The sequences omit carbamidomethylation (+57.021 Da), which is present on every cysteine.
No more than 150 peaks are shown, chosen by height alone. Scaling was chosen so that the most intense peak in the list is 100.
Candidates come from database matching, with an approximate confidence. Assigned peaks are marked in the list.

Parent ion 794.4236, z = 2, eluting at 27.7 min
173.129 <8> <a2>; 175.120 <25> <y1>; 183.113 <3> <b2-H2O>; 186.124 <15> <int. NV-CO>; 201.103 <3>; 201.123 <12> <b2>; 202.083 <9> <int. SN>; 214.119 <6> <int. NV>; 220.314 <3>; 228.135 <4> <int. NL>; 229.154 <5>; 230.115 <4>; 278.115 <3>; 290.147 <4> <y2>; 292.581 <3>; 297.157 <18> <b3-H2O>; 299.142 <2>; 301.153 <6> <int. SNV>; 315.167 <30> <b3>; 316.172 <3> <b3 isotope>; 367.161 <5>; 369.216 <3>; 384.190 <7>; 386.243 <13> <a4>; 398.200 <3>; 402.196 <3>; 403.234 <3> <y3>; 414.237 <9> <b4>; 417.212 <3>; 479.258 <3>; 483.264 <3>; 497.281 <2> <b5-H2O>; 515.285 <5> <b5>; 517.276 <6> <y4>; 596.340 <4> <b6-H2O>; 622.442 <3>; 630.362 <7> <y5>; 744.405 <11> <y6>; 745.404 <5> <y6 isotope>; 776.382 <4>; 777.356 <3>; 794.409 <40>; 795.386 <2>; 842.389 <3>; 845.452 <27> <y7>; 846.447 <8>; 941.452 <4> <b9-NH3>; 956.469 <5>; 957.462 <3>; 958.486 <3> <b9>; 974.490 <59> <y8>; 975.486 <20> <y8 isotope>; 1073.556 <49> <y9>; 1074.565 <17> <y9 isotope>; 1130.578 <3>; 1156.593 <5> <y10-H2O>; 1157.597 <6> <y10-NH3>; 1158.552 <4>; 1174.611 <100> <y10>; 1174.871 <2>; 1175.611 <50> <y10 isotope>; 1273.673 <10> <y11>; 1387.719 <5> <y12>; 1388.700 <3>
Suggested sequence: LSNVTVETNLNIDR
How sure: very strong
Competing matches: -
Modifications: none
Calculated monoisotopic mass: 1586.8264 Da
Error: +3.9 ppm
Share of listed intensity explained: 81%
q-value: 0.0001

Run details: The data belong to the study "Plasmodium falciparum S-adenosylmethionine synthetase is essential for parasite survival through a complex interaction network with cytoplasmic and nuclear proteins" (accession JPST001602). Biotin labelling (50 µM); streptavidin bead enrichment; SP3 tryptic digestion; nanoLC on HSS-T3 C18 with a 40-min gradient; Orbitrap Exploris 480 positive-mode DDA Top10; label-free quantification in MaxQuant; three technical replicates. The sample: organism: Plasmodium falciparum; strain: NF54; extract: streptavidin pull-down of biotinylated proteins; method: nanoLC-MS/MS Orbitrap Exploris 480 DDA positive mode. Digestion was done with trypsin. Which fragmentation method? HCD.